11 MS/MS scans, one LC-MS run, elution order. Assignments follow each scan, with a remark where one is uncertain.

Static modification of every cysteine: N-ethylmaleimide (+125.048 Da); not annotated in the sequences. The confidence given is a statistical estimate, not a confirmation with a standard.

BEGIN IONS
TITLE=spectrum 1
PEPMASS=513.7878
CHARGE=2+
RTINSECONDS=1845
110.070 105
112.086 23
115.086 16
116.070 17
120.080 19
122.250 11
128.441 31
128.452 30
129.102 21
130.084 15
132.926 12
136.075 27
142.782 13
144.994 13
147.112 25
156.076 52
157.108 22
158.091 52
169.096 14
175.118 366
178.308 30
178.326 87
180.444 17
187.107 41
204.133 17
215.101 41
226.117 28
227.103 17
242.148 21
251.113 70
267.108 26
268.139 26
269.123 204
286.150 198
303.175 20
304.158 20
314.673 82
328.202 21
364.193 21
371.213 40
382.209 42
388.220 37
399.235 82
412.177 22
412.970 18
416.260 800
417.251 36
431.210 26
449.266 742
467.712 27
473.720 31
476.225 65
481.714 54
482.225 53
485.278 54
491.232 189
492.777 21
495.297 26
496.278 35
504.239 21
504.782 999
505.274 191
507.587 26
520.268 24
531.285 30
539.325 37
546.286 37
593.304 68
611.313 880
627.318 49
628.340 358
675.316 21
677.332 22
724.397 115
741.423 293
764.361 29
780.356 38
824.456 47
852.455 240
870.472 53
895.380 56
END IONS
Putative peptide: ERLPDIQR (strong)
Modified residues: none; Formula: C43H75N15O14; Calculated mass: 1025.5618 Da; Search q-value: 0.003; Stretches of unproven order: none
Peak assignments: p-H2O 2+ = 504.782 | b5 = 611.313 | y3 = 416.260 | y7 2+ = 449.266 | y1 = 175.118 | y5 = 628.340 | y6 = 741.423 | b7 = 852.455 | b2-NH3 = 269.123 | b2 = 286.150 | p-NH3 2+ = 505.274 | b6 = 724.397 | b3 = 399.235 | y5 2+ = 314.673 | b5-H2O = 593.304 | y1-NH3 = 158.091 | a7 = 824.456 | b3-NH3 = 382.209 | y6 2+ = 371.213 | y4 = 531.285 | b2-H2O = 268.139 | immonium R-NH3 = 112.086 | y1-H2O = 157.108 | internal IQ = 242.148 | y2 = 303.175

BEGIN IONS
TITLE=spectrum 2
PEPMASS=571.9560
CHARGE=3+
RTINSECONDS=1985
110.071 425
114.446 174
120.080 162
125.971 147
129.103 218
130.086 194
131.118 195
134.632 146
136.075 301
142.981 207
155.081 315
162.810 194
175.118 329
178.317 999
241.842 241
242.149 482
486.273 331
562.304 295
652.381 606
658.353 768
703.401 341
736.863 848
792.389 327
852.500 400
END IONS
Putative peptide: unassigned

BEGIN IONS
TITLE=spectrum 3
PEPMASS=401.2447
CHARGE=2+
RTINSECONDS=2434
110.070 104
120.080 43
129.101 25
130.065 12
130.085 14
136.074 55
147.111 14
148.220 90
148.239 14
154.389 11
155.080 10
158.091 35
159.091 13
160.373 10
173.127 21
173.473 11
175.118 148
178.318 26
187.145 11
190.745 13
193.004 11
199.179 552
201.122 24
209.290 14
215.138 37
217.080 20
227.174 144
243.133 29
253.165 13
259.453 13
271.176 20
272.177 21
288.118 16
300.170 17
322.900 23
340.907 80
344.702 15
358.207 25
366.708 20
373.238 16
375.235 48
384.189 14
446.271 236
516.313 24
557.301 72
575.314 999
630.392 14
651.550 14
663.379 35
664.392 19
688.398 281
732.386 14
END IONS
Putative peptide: LLEASLR (strong)
Modified residues: none; Formula: C35H64N10O11; Calculated mass: 800.4756 Da; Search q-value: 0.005; Stretches of unproven order: S5-L6
Peak assignments: y5 = 575.314 | a2 = 199.179 | y6 = 688.398 | y4 = 446.271 | y1 = 175.118 | b2 = 227.174 | y5-H2O = 557.301 | y3 = 375.235 | internal LE-CO = 215.138 | y1-NH3 = 158.091 | internal LE = 243.133 | y3-NH3 = 358.207 | internal SL = 201.122 | internal SL-CO = 173.127 | y2-NH3 = 271.176 | internal EAS = 288.118 | y6 2+ = 344.702

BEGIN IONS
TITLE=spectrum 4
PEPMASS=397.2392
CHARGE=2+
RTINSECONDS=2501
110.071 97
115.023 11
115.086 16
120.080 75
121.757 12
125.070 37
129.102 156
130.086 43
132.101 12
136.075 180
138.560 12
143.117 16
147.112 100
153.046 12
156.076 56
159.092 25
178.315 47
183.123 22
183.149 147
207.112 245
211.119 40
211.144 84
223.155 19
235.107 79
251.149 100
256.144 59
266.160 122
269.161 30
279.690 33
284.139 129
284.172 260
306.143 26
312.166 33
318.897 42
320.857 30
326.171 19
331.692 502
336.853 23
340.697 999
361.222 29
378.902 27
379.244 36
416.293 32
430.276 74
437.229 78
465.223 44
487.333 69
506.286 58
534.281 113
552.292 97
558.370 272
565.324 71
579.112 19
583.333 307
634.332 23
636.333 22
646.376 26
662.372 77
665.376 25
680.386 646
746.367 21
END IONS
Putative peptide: no confident match

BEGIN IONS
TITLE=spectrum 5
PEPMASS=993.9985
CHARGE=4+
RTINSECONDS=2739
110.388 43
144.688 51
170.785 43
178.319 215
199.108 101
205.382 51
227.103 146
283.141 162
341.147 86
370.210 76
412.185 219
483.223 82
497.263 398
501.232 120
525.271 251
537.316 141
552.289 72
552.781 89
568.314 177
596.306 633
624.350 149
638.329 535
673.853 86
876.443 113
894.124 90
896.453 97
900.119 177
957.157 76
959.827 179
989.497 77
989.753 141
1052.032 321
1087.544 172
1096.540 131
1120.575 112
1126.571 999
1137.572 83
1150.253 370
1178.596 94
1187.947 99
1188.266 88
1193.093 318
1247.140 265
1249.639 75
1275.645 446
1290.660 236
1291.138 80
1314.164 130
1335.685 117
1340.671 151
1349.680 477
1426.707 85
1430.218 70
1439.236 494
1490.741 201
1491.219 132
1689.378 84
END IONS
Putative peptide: not identified

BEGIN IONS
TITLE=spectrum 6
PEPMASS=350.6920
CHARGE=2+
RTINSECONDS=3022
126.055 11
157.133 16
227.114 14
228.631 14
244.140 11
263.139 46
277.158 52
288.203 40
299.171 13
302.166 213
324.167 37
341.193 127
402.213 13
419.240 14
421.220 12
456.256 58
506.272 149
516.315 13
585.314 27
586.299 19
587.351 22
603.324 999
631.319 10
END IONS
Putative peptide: unidentified

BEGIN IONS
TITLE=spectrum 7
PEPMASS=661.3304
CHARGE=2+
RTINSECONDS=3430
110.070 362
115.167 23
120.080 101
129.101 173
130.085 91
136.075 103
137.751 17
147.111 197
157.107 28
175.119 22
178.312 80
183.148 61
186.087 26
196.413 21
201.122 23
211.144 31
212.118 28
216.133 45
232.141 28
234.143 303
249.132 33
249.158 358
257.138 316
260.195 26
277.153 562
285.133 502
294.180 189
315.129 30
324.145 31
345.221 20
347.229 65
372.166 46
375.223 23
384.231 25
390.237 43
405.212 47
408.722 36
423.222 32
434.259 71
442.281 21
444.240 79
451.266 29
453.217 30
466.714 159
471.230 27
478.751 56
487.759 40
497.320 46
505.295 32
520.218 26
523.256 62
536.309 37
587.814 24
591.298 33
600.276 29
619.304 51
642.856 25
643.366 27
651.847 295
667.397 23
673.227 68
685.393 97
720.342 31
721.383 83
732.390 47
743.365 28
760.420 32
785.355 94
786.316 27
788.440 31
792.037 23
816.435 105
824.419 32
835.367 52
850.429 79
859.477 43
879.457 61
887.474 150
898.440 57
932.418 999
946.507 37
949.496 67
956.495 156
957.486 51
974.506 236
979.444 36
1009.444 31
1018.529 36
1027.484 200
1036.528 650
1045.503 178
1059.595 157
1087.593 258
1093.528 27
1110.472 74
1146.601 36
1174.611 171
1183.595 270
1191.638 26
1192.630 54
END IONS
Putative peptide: LYIPDETDDLK (strong)
Modified residues: none; Formula: C59H92N12O22; Calculated mass: 1320.6449 Da; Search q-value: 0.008; Stretches of unproven order: L1-Y2, T7-D8
Peak assignments: y8 = 932.418 | b2 = 277.153 | a2 = 249.158 | y9-H2O = 1027.484 | y1 = 147.111 | y9 = 1045.503 | y1-H2O = 129.101 | y8 2+ = 466.714 | immonium Y = 136.075 | y1-NH3 = 130.085 | internal PDETDD = 673.227 | y9 2+ = 523.256 | y7 = 835.367 | b3 = 390.237 | y5 = 591.298 | y6 = 720.342 | y2 = 260.195 | y3 = 375.223
Likely interfering peptide: HFSVEGQLEFK, 2+, precursor 660.83. Ions: b2 = 285.133 | y2 = 294.180 | b3 = 372.166 | y3 = 423.222 | y4 = 536.309 | b5 = 600.276 | y6 = 721.383 | b7 = 785.355 | y7 = 850.429 | b8 = 898.440 | y8 = 949.496 | y9 = 1036.528 | y10 = 1183.595

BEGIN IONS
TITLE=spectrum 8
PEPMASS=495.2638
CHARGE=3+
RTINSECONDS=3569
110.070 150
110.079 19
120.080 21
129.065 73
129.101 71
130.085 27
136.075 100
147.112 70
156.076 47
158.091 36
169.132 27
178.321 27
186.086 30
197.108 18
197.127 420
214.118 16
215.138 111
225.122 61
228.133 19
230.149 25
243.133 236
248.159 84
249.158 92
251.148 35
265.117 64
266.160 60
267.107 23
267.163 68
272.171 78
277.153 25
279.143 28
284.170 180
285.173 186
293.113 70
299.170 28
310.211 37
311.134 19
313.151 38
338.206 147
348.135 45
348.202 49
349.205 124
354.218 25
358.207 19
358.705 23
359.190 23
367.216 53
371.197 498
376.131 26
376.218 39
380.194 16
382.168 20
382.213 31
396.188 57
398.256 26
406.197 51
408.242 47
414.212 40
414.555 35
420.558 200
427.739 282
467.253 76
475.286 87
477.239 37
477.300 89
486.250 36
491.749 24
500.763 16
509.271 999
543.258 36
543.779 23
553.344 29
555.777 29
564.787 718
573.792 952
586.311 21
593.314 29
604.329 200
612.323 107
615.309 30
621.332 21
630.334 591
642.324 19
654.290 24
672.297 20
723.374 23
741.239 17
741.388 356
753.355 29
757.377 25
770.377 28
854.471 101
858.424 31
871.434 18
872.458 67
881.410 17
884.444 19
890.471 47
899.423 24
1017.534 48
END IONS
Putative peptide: no confident match

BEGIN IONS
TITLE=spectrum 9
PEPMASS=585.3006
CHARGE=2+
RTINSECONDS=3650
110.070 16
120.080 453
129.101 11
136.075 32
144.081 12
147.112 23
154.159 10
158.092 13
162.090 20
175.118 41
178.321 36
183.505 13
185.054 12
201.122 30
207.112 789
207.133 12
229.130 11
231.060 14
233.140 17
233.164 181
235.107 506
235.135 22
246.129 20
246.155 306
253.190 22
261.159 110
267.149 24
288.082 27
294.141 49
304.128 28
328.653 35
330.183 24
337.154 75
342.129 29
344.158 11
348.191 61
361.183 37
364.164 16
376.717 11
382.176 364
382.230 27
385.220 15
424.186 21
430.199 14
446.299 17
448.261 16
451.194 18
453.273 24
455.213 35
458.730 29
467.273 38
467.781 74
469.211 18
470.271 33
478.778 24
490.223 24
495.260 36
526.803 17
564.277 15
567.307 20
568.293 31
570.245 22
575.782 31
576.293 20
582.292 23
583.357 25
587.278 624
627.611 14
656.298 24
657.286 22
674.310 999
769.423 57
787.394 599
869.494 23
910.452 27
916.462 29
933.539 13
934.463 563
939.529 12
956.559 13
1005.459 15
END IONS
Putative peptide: DDGLWHLSVK (very weak)
Peak assignments: y6 = 769.423 | y8 2+ = 470.271 | b3 = 288.082 | y5 = 583.357 | y1 = 147.112 | p-H2O 2+ = 576.293 | y4 = 446.299 | immonium H = 110.070 | y6 2+ = 385.220 | b9-H2O = 1005.459 | b2 = 231.060 | y8 = 939.529 | y1-H2O = 129.101

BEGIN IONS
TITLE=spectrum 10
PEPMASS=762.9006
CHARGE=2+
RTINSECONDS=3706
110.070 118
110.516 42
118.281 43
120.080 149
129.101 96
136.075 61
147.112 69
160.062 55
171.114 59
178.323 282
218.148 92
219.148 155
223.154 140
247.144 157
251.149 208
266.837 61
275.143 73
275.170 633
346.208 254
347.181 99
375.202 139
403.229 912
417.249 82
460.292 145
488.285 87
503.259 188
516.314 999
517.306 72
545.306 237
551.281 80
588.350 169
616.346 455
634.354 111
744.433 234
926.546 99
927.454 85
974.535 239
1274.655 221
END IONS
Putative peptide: HLNWPYPLSGAAAK (strong)
Modified residues: none; Formula: C72H105N19O18; Calculated mass: 1523.7885 Da; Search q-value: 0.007; Stretches of unproven order: H1-L2, N3-W4, P5-S9, G10-A12
Peak assignments: y10 = 974.535 | y12 = 1274.655 | b2 = 251.149 | a2 = 223.154 | immonium H = 110.070 | b3-H2O = 347.181 | y1-H2O = 129.101 | y2 = 218.148 | y5 = 417.249 | b4 = 551.281 | y1 = 147.112 | immonium Y = 136.075

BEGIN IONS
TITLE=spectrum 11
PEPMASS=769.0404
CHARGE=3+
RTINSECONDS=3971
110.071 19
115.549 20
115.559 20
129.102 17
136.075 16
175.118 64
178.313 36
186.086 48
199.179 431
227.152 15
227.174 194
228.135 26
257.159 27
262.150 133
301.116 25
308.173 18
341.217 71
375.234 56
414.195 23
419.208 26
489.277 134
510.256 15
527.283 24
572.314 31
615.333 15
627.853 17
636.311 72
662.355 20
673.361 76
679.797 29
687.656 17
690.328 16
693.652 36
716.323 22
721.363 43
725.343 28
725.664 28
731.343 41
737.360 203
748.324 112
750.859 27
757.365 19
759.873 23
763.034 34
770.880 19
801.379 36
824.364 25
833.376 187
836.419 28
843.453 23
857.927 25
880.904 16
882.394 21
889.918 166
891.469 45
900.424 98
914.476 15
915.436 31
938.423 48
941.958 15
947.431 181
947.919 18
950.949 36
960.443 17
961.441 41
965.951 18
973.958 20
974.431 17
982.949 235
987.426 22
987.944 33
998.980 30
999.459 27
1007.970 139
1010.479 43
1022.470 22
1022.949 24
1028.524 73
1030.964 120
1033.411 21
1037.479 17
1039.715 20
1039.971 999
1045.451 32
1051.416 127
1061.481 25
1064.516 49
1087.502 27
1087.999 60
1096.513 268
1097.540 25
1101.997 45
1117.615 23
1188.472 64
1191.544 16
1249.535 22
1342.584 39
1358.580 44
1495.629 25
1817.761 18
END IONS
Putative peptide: unknown

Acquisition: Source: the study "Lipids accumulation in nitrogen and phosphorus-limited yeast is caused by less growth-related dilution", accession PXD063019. The study's record names Yarrowia lipolytica and Rhodotorula toruloides. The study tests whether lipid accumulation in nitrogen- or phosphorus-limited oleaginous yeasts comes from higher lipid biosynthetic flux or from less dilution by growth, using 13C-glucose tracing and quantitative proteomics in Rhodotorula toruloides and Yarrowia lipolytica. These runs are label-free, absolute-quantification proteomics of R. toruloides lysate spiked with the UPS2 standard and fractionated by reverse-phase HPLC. The sample: strain: IFO0880; material: cells; method: label-free data-dependent acquisition, Orbitrap Fusion Lumos. Digestion was done with trypsin. Fragmentation mode: HCD.